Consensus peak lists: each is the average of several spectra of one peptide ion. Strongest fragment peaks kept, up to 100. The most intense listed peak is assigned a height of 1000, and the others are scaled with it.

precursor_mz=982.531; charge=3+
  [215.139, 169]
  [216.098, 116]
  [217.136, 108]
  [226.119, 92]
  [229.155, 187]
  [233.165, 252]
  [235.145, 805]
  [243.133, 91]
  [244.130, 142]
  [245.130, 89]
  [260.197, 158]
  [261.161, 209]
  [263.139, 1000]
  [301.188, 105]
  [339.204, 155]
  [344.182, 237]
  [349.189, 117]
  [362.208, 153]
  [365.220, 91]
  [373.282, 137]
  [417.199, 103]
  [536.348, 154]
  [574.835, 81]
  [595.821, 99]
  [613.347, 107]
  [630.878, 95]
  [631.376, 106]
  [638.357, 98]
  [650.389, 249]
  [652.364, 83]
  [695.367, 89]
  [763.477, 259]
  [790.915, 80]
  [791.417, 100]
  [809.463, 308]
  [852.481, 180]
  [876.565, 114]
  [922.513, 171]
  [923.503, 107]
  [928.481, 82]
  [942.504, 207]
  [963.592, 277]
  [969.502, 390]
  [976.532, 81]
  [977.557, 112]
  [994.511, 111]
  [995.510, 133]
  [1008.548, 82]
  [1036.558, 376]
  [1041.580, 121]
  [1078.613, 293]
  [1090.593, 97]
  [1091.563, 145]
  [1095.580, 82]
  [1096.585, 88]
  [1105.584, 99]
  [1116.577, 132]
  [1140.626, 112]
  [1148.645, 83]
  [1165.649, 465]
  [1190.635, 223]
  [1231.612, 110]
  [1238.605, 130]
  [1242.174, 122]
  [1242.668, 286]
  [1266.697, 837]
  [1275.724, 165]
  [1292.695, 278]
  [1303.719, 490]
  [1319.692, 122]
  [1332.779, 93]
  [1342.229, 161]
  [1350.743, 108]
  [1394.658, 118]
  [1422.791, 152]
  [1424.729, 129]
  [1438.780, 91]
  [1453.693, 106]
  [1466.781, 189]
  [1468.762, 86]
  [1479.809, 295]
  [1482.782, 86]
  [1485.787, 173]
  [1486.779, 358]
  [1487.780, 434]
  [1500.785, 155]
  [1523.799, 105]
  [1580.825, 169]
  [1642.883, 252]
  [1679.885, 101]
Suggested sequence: VYVTGFVRNPGLYGGVTSDSLLNYLIK
Match confidence: 0.99
Calculated mass: 2944.5698 Da; Bonds covered: 21 of 26
Annotation: 263.139 -> b2 | 1266.697 -> y11 | 235.145 -> a2 | 1303.719 -> b12 | 1165.649 -> y10 | 1036.558 -> b9 | 1479.809 -> y14 | 1078.613 -> y9 | 1242.668 -> y23 2+ isotope | 1292.695 -> y24 2+ | 963.592 -> y8 | 763.477 -> y6 | 1642.883 -> y15 | 650.389 -> y5 | 1190.635 -> b11 | 1466.781 -> b13 | 922.513 -> b8 | 1580.825 -> b15 | 1275.724 -> a12 | 1342.229 -> y25 2+ | 260.197 -> y2 | 536.348 -> y4 | 362.208 -> b3 | 1422.791 -> y13 | 373.282 -> y3 | 1116.577 -> b10-NH3 | 1242.174 -> y23 2+ | 876.565 -> y7 | 923.503 -> b8 isotope | 1523.799 -> b14 | 1679.885 -> b16 | 791.417 -> b15 2+ isotope | 595.821 -> b11 2+ | 1090.593 -> y20 2+ | 1438.780 -> a13 | 245.130 -> b2-H2O | 652.364 -> b12 2+ | 976.532 -> parent-H2O 3+ | 790.915 -> b15 2+

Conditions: The analysed material came from Escherichia coli. Fragmentation by HCD.